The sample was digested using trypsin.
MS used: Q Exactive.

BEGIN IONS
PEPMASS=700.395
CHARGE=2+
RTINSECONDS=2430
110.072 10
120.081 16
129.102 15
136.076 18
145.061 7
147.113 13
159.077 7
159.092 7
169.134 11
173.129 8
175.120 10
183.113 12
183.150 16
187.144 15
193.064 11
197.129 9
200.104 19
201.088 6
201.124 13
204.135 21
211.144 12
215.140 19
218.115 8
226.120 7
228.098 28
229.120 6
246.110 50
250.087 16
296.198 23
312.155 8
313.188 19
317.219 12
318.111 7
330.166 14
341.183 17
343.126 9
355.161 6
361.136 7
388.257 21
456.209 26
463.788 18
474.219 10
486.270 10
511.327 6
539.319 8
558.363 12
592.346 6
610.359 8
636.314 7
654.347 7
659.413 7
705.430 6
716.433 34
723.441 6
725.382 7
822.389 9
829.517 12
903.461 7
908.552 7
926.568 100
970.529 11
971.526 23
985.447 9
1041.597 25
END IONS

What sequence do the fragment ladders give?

The precursor at m/z 700.395 with charge 2+ has a neutral mass of 1398.775 Da.

From a start of water plus a proton (19.018), the y ions read from the C-terminal end:
y1 147.113: +128.095 = K
y2 204.135: +57.022 = G
y3 317.219: +113.084 = L/I
y4 388.257: +71.038 = A
y6 558.363: +170.106 = possibly A + V, or G + L/I
y7 659.413: +101.050 = T
y8 716.433: +57.020 = G
y9 829.517: +113.084 = L/I
y10 926.568: +97.051 = P
y11 1041.597: +115.029 = D
Subtract the last y ion from the whole peptide (MH+): 358.19 = a gap, left open

Start at 1.007 (a proton) and follow the b series from the N-terminus:
b2 145.061: +144.054 = possibly G + S
b3 246.110: +101.049 = T
b5 474.219: +228.109 = possibly D + L/I, or E + V, or M + P

Joining the ladders at b 246.110 and y 1041.597: 113.08 = L/I

Sequence with mass gaps: <gap 144.054>TLDPLGT<gap 170.106>ALGK. Any L could be I.

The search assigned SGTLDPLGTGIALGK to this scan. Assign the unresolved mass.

- SG: calculated 144.053, observed 144.054
- GI: calculated 170.106, observed 170.106
Peptide mass: 1398.772 Da (calculated).

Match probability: 0.99
Annotated peaks: 147.11 -> y1 | 204.14 -> y2 | 317.22 -> y3 | 388.26 -> y4 | 558.36 -> y6 | 659.41 -> y7 | 716.43 -> y8 | 829.52 -> y9 | 926.57 -> y10 | 463.79 -> y10++ | 1041.60 -> y11 | 145.06 -> b2 | 246.11 -> b3 | 474.22 -> b5 | 129.10 -> y1-H2O | 908.55 -> y10-H2O | 228.10 -> b3-H2O | 341.18 -> b4-H2O | 456.21 -> b5-H2O | 218.12 -> a3 | 159.08 -> internal GT | 183.15 -> internal PL-CO | 187.14 -> internal TL-CO | 197.13 -> internal TL-H2O | 201.12 -> internal LD-CO | 211.14 -> internal PL | 215.14 -> internal TL | 229.12 -> internal LD | 312.16 -> internal TLD-H2O | 330.17 -> internal TLD | 539.32 -> internal PLGTGI